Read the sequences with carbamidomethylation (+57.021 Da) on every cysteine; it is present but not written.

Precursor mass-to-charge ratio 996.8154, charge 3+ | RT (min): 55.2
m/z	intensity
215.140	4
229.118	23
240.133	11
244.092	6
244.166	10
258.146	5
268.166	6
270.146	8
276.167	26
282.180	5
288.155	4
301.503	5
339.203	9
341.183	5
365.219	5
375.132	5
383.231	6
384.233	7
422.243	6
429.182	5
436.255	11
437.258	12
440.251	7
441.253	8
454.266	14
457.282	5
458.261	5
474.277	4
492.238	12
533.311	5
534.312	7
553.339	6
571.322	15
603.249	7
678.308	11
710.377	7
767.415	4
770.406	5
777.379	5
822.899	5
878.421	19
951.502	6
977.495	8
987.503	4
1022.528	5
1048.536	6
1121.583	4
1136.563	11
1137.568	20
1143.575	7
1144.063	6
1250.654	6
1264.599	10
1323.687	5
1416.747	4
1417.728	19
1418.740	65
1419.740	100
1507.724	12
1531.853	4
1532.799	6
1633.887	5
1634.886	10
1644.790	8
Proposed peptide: VEMNEVDATLLQHSGVSEAVTVADTDTR with an M+1 precursor, 0.85 or something else, 0.15
Mods: none
Molecular formula: C123H203N35O49S
Matched intensity: 25%
Cleavages seen: 13 of 27
Neutral mass: 2987.424 Da (M+1 peak)
Order not fixed by the main ion series: V1-E2, M3-E5, D7-Q12, S14-V16, S17-E18, A23-D24, T25-D26, T27-R28
Peak labels:
215.140	4	unknown
229.118	23	b2
240.133	11	unknown
244.092	6	unknown
244.166	10	unknown
258.146	5	unknown
268.166	6	unknown
270.146	8	unknown
276.167	26	y2
282.180	5	unknown
288.155	4	unknown
301.503	5	unknown
339.203	9	unknown
341.183	5	unknown
365.219	5	unknown
375.132	5	internal EMN
383.231	6	unknown
384.233	7	unknown
422.243	6	unknown
429.182	5	unknown
436.255	11	unknown
437.258	12	unknown
440.251	7	unknown
441.253	8	unknown
454.266	14	unknown
457.282	5	unknown
458.261	5	unknown
474.277	4	unknown
492.238	12	y4
533.311	5	unknown
534.312	7	unknown
553.339	6	unknown
571.322	15	unknown
603.249	7	b5
678.308	11	y6
710.377	7	unknown
767.415	4	unknown
770.406	5	unknown
777.379	5	y7
822.899	5	y16++
878.421	19	y8
951.502	6	unknown
977.495	8	y9
987.503	4	unknown
1022.528	5	unknown
1048.536	6	y10
1121.583	4	unknown
1136.563	11	unknown
1137.568	20	unknown
1143.575	7	y22++
1144.063	6	unknown
1250.654	6	unknown
1264.599	10	y12
1323.687	5	unknown
1416.747	4	unknown
1417.728	19	unknown
1418.740	65	unknown
1419.740	100	unknown
1507.724	12	y15
1531.853	4	unknown
1532.799	6	unknown
1633.887	5	unknown
1634.886	10	unknown
1644.790	8	y16

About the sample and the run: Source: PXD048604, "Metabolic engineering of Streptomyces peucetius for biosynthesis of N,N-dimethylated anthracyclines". The specimen is from Streptomyces peucetius subsp. caesius. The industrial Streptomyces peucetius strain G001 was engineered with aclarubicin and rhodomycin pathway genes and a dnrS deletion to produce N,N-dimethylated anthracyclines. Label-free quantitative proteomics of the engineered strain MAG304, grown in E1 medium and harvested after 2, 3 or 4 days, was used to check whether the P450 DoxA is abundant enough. Digestion: trypsin. Instrument and fragmentation method: Q Exactive HF, HCD.